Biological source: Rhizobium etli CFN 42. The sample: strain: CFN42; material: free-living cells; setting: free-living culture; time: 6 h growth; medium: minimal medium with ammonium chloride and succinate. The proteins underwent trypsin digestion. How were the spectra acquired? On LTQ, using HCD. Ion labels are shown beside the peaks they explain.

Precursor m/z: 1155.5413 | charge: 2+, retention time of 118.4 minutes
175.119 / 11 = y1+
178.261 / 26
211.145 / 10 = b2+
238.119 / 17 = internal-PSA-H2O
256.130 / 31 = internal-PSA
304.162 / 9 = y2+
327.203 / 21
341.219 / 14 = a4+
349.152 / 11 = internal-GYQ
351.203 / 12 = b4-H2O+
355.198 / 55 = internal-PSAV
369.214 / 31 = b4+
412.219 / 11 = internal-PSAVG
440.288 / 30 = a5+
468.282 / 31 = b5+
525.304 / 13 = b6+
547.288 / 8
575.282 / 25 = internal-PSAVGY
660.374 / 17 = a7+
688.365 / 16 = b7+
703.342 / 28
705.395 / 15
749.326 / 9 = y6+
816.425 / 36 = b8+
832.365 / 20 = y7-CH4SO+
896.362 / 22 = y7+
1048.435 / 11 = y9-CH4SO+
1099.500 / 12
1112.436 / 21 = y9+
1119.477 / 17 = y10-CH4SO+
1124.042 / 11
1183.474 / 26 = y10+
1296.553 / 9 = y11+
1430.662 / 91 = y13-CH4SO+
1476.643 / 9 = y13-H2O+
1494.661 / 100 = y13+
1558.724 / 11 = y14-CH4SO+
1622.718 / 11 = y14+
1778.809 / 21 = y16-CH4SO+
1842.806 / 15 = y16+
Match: IPSAVGYQPTLATDM(+15.99)GQMQ(+0.98)ER, low; alternatively IPSAVGYQPTLATDM(+15.99)GQ(+0.98)MQER, very low
Species: Rhizobium etli; Precursor neutral mass: 2309.068 Da